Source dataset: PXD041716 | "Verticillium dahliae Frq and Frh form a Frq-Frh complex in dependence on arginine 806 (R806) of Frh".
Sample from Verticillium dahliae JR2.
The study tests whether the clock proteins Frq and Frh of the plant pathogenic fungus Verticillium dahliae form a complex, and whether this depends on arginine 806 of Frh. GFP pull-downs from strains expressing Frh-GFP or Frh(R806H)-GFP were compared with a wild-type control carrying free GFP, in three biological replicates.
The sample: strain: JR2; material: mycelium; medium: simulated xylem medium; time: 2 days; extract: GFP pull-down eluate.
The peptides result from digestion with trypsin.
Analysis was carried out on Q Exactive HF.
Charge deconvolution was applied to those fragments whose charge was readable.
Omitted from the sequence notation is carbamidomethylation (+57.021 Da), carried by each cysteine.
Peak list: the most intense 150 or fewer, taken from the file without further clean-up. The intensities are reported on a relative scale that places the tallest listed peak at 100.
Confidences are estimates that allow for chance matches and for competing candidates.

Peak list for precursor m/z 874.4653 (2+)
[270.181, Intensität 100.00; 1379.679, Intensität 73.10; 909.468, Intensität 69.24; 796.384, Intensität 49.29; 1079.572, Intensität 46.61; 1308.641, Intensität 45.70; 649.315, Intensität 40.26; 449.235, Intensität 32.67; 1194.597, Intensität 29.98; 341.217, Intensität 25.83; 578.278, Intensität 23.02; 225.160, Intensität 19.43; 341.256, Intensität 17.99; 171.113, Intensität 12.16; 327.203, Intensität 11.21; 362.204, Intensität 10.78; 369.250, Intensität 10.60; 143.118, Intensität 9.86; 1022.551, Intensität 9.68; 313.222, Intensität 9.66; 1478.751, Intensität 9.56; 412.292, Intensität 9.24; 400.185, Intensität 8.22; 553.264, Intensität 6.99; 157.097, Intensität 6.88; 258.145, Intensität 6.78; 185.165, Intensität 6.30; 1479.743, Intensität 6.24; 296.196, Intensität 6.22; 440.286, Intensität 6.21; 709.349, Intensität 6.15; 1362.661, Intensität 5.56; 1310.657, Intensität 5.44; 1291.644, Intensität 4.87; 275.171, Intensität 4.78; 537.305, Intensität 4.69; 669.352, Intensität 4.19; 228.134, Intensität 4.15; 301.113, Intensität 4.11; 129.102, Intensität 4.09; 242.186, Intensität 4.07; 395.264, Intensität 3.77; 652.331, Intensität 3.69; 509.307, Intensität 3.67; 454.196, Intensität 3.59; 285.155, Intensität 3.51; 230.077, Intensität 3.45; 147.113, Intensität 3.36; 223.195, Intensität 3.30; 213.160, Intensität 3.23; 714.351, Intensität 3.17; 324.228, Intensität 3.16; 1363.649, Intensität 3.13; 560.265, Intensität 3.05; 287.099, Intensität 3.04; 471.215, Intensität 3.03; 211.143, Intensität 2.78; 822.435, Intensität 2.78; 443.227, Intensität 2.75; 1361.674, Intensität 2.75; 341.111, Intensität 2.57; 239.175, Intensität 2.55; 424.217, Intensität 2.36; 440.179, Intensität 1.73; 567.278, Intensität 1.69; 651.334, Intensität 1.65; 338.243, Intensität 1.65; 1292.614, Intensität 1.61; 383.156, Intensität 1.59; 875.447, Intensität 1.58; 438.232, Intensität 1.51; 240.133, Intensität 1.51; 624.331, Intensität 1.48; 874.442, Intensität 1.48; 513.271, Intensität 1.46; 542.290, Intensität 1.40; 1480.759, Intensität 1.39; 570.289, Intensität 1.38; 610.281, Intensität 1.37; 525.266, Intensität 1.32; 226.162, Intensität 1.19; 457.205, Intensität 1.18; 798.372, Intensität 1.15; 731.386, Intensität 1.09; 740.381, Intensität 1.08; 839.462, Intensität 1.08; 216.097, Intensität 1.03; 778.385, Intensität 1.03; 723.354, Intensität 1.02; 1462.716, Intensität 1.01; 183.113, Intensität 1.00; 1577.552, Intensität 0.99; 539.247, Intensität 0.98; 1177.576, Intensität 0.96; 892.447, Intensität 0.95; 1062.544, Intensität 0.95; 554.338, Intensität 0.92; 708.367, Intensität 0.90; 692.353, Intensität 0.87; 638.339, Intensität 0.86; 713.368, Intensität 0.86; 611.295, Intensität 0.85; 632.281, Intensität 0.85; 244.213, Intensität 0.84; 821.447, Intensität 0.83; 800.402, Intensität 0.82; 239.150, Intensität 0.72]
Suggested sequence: VGIVANDGILFAESSQK, probability 99%
Formula: C77H126N20O26
Calculated monoisotopic mass: 1746.9152 Da
Error: +0.5 ppm
Matched intensity: 83%
Bonds covered: 15 of 16
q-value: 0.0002
Precursor neutral mass: 1746.916 Da
Order taken from the database: V1-G2
Matched peaks: 270.181 = b_3, 1379.679 = y_13, 909.468 = y_8, 796.384 = y_7, 1079.572 = y_10, 1308.641 = y_12, 649.315 = y_6, 449.235 = y_4, 1194.597 = y_11, 341.217 = int(GIVA), 578.278 = y_5, 341.256 = a_4, 171.113 = int(GI), 362.204 = y_3, 369.250 = b_4, 143.118 = int(GI-CO), 1022.551 = y_9, 1478.751 = y_14, 412.292 = a_5, 400.185 = int(VAND), 157.097 = b_2, 258.145 = y_2-NH3, 185.165 = int(IV-CO), 1479.743 = y_14 M+1, 440.286 = b_5, 709.349 = b_8-NH3, 1362.661 = y_13-NH3, 275.171 = y_2, 537.305 = b_6-NH3, 669.352 = b_7, 301.113 = int(AND), 129.102 = a_2, 242.186 = a_3, 652.331 = b_7-NH3, 285.155 = int(VAN), 230.077 = int(ND), 147.113 = y_1, 213.160 = int(IV), 560.265 = y_5-H2O, 287.099 = int(NDG), 822.435 = b_9-NH3, 1361.674 = y_13-H2O, 1480.759 = y_14 M+2, 839.462 = b_9, 216.097 = int(SQ), 1177.576 = y_11-NH3, 892.447 = y_8-NH3, 1062.544 = y_10-NH3, 708.367 = b_8-H2O, 821.447 = b_9-H2O